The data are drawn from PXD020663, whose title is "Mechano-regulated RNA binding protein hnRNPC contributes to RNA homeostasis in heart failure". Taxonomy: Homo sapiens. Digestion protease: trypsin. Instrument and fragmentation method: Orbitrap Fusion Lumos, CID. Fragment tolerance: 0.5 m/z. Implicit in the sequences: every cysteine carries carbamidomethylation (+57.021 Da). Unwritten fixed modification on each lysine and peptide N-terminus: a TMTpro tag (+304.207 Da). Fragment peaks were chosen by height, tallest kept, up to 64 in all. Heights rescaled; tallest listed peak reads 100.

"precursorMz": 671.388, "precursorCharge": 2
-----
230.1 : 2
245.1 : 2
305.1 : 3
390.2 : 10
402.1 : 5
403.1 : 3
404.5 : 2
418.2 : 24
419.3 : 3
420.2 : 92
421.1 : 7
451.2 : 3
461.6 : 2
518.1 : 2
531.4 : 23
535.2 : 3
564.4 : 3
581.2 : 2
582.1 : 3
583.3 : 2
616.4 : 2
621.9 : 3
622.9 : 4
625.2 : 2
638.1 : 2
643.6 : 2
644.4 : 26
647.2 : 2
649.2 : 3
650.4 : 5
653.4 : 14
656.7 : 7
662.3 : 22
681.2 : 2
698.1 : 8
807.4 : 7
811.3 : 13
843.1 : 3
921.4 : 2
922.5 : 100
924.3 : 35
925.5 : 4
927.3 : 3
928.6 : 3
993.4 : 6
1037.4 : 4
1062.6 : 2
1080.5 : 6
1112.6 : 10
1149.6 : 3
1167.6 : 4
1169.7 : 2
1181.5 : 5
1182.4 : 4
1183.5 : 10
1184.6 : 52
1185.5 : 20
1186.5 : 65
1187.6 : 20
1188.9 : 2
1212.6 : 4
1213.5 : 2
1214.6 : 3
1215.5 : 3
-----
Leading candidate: LLIYDASSR
Reliability: confident
Elemental formula: C54[13C]7H101N13[15N]2O18
Matched intensity: 58%
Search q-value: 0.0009
Source protein: Immunoglobulin kappa variable 3D-20 (IGKV3D-20, A0A0C4DH25)
Residues: 67-75
Organism: Homo sapiens
Observed mass: 1340.761 Da
Peak annotations:
-----
230.1 : 2 (?)
245.1 : 2 (y2-NH3)
305.1 : 3 (?)
390.2 : 10 (a1)
402.1 : 5 (y4-H2O)
403.1 : 3 (?)
404.5 : 2 (?)
418.2 : 24 (b1)
419.3 : 3 (b1 13C)
420.2 : 92 (y4)
421.1 : 7 (y4 13C)
451.2 : 3 (?)
461.6 : 2 (?)
518.1 : 2 (?)
531.4 : 23 (b2)
535.2 : 3 (y5)
564.4 : 3 (?)
581.2 : 2 (?)
582.1 : 3 (?)
583.3 : 2 (?)
616.4 : 2 (a3)
621.9 : 3 (?)
622.9 : 4 (?)
625.2 : 2 (?)
638.1 : 2 (?)
643.6 : 2 (?)
644.4 : 26 (b3)
647.2 : 2 (?)
649.2 : 3 (?)
650.4 : 5 (?)
653.4 : 14 (?)
656.7 : 7 (?)
662.3 : 22 (precursor-H2O 2+)
681.2 : 2 (y6-NH3)
698.1 : 8 (y6)
807.4 : 7 (b4)
811.3 : 13 (y7)
843.1 : 3 (?)
921.4 : 2 (?)
922.5 : 100 (b5)
924.3 : 35 (y8)
925.5 : 4 (?)
927.3 : 3 (?)
928.6 : 3 (?)
993.4 : 6 (b6)
1037.4 : 4 (?)
1062.6 : 2 (b7-H2O)
1080.5 : 6 (b7)
1112.6 : 10 (?)
1149.6 : 3 (b8-H2O)
1167.6 : 4 (b8)
1169.7 : 2 (?)
1181.5 : 5 (?)
1182.4 : 4 (?)
1183.5 : 10 (?)
1184.6 : 52 (?)
1185.5 : 20 (?)
1186.5 : 65 (?)
1187.6 : 20 (?)
1188.9 : 2 (?)
1212.6 : 4 (?)
1213.5 : 2 (?)
1214.6 : 3 (?)
1215.5 : 3 (?)
-----